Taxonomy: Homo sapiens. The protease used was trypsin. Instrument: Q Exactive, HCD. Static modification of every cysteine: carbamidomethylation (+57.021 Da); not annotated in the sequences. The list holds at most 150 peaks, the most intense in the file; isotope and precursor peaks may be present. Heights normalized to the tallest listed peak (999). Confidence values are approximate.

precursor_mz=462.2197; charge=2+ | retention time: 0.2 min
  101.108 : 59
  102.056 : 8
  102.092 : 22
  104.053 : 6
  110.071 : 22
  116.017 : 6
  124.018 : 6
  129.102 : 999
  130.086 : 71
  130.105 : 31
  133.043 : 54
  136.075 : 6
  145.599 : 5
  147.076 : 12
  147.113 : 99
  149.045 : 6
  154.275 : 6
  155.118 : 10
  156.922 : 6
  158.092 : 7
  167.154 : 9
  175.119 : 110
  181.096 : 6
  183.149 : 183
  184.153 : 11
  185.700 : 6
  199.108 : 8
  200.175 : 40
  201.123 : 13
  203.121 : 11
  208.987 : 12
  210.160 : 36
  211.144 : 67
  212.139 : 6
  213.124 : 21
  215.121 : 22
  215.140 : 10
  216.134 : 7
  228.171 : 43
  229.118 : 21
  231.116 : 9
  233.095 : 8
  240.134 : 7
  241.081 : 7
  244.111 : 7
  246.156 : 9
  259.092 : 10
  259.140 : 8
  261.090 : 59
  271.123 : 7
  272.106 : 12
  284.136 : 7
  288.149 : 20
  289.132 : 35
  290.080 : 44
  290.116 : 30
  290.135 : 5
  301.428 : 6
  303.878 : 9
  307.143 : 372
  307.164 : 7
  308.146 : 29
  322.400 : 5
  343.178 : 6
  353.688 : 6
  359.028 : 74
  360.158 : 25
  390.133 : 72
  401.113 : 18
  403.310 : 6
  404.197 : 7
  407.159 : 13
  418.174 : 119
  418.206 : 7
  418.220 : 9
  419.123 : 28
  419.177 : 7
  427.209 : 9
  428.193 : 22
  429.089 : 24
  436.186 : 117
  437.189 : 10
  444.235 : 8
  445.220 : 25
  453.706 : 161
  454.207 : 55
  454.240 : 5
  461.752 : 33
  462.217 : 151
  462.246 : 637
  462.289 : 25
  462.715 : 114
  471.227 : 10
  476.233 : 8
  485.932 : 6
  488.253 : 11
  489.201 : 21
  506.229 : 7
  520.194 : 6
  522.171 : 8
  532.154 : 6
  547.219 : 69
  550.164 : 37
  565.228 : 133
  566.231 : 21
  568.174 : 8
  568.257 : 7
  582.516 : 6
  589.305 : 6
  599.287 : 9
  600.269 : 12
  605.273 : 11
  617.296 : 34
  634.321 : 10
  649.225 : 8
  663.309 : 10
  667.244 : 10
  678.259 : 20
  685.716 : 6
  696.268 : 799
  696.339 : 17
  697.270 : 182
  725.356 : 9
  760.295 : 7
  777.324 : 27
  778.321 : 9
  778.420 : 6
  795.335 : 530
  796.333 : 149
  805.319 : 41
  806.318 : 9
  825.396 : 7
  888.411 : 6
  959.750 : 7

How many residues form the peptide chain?
The peptide has 7 residues.

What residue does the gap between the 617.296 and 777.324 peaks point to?
The gap equals 160.028 and corresponds to cysteine (C) with carbamidomethylation, which has a residue mass of 160.031.

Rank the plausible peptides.
  KVMEECK 99%

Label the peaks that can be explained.
y1-H2O+ = 129.102, y5+ = 696.268, y6+ = 795.335, y2+ = 307.143, y5+ isotope = 697.270, p-NH3++ = 453.706, p++ = 462.217, y6+ isotope = 796.333, y4+ = 565.228, y3-H2O+ = 418.174, y3+ = 436.186, p++ isotope = 462.715, y1+ = 147.113, internal MEE = 390.133, y1-NH3+ = 130.086, y4-H2O+ = 547.219, b2-NH3+ = 211.144, internal ME = 261.090, a1+ = 101.108, p-NH3++ isotope = 454.207, imm. C(cam) = 133.043, internal EC = 290.080, b2+ = 228.171, a2+ = 200.175, internal MEEC = 550.164, b2-H2O+ = 210.160, y2-H2O+ = 289.132, b5+ = 617.296, y1-H2O+ isotope = 130.105, y2-NH3+ = 290.116, y2+ isotope = 308.146, internal EEC = 419.123, b6+ = 777.324, internal VME = 360.158, internal VMEE = 489.201, y4+ isotope = 566.231, y5-H2O+ = 678.259, internal EEC-H2O = 401.113, b5-NH3+ = 600.269, b4+ = 488.253, internal VM-CO = 203.121, y3+ isotope = 437.189, internal EE = 259.092, b4-NH3+ = 471.227, b5-H2O+ = 599.287, b6+ isotope = 778.321, internal VM = 231.116, imm. E = 102.056, internal ME-CO = 233.095, internal EE-H2O = 241.081, b6-NH3+ = 760.295, imm. M = 104.053, a5+ = 589.305, y2-H2O+ isotope = 290.135

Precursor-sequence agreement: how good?
Using the theoretical m/z of 462.2199, one obtains an error of -0.4 ppm.

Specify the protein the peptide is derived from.
Vesicle-associated membrane protein-associated protein B/C (VAPB, O95292), residues 168 to 174.

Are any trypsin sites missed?
Yes; the enzyme missed 1, after K1.

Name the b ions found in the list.
b2, b4, b5 and b6.